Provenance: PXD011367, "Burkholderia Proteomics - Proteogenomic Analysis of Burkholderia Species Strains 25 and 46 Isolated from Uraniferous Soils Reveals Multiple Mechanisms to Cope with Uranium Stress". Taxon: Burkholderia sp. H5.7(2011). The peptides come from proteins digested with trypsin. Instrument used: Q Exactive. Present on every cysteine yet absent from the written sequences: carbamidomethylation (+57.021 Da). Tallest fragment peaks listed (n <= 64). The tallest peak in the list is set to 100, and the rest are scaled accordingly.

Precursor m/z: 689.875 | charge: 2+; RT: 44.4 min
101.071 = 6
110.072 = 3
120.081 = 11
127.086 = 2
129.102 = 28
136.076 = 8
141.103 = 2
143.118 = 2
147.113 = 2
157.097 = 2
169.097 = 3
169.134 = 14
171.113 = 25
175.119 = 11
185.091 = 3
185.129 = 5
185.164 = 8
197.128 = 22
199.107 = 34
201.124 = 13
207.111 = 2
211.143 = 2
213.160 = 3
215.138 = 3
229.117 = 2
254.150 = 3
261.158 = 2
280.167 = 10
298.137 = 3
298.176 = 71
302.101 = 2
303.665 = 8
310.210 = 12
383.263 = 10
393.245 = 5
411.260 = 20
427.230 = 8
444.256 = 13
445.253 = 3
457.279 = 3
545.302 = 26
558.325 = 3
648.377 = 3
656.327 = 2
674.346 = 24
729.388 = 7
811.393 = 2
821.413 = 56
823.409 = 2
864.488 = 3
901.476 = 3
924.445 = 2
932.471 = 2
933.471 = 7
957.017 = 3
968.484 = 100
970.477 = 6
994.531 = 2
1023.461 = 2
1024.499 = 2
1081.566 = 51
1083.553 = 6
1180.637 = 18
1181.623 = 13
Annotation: 120.081 imm(F); 141.103 int PA-CO; 169.097 int PA; 169.134 int PV-CO; 171.113 a2; 175.119 y1; 185.164 int VI-CO; 197.128 int PV; 199.107 b2; 213.160 int VI; 261.158 int IF; 280.167 b3-H2O; 298.176 b3; 310.210 int PVI; 383.263 a4; 393.245 b4-H2O; 411.260 b4; 427.230 y4-NH3; 444.256 y4; 457.279 int PVIF; 545.302 y5; 558.325 b5; 674.346 y6; 821.413 y7; 968.484 y8; 1081.566 y9; 1180.637 y10
Interpretation: TPVIFFETPATR
Posterior probability: 0.99
PTMs: none
Molecular formula: C65H99N15O18
Monoisotopic mass: 1377.7293 Da
Matched intensity: 77%
Precursor neutral mass: 1377.735 Da
Residues whose order the peaks leave open: T1-P2, P9-T11